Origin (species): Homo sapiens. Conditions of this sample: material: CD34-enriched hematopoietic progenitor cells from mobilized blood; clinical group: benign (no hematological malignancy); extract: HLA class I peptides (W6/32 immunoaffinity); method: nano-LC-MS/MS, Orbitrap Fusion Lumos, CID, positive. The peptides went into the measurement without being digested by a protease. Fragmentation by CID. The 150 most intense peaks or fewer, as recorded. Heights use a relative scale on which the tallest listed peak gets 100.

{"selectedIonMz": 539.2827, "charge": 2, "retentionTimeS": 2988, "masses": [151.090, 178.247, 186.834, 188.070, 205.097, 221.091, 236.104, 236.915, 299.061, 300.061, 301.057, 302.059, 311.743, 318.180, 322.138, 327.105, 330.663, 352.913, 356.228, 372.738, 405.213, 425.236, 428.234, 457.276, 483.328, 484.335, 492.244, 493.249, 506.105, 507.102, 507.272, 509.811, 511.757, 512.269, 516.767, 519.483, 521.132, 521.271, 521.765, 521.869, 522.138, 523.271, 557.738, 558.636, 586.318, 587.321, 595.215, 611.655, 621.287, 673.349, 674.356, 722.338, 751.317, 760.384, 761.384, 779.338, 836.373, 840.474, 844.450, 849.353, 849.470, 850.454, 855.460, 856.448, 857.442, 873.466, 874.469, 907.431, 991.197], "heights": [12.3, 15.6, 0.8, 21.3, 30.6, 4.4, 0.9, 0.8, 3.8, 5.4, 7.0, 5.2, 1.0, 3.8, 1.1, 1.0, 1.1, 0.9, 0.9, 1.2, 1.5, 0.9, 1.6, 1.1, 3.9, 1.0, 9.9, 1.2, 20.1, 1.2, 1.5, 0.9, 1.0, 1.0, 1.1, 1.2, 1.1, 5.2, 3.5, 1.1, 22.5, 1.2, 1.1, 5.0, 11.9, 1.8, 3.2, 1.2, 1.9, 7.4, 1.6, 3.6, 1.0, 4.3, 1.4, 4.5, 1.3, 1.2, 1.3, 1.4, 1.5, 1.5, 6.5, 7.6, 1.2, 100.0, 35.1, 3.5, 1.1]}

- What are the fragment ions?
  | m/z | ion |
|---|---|
| 205.097 | y1 +W |
| 318.180 | y2 +L |
| 405.213 | y3 +S |
| 492.244 | y4 +S |
| 621.287 | y5 +E |
| 722.338 | y6 +T |
| 836.373 | y7 +N |
| 356.228 | b3 +KIN |
| 457.276 | b4 +T |
| 586.318 | b5 +E |
| 673.349 | b6 +S |
| 760.384 | b7 +S |
| 873.466 | b8 +L |
| 855.460 | b8-H2O |
| 428.234 | b8-H2O(2+) |
| 493.249 | y4 M+1 |
| 587.321 | b5 M+1 |
| 674.356 | b6 M+1 |
| 761.384 | b7 M+1 |
| 874.469 | b8 M+1 |

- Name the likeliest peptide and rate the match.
  KINTESSLW, 99%
Likely also present: AVKALNEM[Oxidation]W [z=2] - b5 483.328, y4 595.215, y6 779.338, y7 907.431